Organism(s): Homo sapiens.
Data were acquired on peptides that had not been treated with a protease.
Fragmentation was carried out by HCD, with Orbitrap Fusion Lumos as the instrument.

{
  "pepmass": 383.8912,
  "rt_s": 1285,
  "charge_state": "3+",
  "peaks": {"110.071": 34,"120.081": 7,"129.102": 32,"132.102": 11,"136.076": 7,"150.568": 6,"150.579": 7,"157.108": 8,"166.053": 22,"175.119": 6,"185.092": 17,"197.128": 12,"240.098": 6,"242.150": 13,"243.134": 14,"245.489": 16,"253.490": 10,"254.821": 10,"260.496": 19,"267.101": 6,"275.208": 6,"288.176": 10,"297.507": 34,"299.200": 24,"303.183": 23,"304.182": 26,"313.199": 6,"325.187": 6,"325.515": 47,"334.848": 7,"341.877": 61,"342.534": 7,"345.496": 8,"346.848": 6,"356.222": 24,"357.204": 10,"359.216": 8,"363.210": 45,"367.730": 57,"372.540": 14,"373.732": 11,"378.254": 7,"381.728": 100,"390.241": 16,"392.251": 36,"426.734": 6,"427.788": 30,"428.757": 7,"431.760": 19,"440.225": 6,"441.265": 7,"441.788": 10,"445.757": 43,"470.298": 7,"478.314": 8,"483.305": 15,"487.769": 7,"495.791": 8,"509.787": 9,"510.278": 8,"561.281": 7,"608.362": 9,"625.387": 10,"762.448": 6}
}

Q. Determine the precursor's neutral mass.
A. In daltons, 1148.652, from (m/z − 1.00728) × 3.

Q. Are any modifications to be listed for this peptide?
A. No, none.

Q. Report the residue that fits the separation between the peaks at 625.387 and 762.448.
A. Subtraction gives 137.061, which matches the residue mass of histidine (H) (137.059).

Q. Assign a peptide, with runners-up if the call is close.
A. RRAQIHQQI
Match probability: 0.99

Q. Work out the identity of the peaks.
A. 110.071: Imm-H | 132.102: y1 | 157.108: b2++ | 242.150: y2-H2O | 243.134: y2-NH3 | 313.199: b5++ | 381.728: b6++ | 445.757: b7++ | 509.787: b8++ | 608.362: b5-NH3 | 625.387: b5 | 762.448: b6